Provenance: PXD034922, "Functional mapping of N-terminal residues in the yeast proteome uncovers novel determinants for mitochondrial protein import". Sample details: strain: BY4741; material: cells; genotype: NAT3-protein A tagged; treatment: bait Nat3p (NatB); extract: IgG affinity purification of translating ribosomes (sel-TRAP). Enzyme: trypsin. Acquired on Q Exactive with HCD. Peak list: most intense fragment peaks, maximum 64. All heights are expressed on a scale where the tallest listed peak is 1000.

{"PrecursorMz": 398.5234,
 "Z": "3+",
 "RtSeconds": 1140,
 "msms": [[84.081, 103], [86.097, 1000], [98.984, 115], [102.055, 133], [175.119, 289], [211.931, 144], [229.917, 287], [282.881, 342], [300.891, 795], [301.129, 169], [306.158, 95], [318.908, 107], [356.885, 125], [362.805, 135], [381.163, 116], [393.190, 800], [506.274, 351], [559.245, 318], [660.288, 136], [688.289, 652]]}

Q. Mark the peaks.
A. 175.119 y1 +R, 306.158 y2 +M, 393.190 y3 +S, 506.274 y4 +I, 559.245 b5, 688.289 b6 +E, 660.288 a6, 86.097 immonium L/I, 102.055 immonium E

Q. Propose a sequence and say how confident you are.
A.
1. DRETGEISMR (secure, 99%)

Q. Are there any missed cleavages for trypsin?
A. Total missed: 1 (after R2).

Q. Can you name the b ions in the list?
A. b5 and b6.